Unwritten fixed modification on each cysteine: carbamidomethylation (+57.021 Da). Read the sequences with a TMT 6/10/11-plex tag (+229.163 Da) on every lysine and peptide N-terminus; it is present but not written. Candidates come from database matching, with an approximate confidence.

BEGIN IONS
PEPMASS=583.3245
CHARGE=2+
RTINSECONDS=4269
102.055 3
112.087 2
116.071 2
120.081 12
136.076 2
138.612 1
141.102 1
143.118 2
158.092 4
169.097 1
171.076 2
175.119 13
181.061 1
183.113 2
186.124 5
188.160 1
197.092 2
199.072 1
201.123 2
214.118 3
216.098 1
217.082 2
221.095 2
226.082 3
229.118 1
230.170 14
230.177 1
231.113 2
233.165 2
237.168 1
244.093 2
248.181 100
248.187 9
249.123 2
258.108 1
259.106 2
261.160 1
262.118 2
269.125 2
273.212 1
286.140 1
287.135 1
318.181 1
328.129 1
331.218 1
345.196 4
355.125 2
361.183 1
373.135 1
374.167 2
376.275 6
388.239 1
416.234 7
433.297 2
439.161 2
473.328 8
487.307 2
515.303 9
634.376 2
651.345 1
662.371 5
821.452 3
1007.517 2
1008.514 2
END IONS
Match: DAVFLSER, 0.99
Modified residues: only the fixed ones; Elemental formula: C49[13C]4H85N12[15N]O16; Intensity explained: 31%; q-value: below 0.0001; Protein's organism: Drosophila melanogaster; Observed mass: 1164.634 Da
Fragment matches:
mz,ion
102.06,Imm-E
112.09,Imm-R-NH3
120.08,Imm-F
158.09,y1-NH3
175.12,y1
230.17,cleaved tag
287.14,y2-NH3
318.18,internal-AVF
345.20,b1
374.17,y3-NH3
388.24,a2
416.23,b2
487.31,a3
515.30,b3
634.38,a4
651.35,y5
662.37,b4
821.45,y7

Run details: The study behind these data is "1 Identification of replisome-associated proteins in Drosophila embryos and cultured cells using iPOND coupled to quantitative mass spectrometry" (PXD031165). Species sampled: Drosophila melanogaster. Recorded for this sample: material: whole embryos; time: 3-5 h after egg laying (post-MZT); extract: iPOND streptavidin pull-down of EdU-labelled nascent chromatin; multiplexed conditions: EdU pulse and thymidine chase replicates. Digest: trypsin. Fragmentation was done with HCD.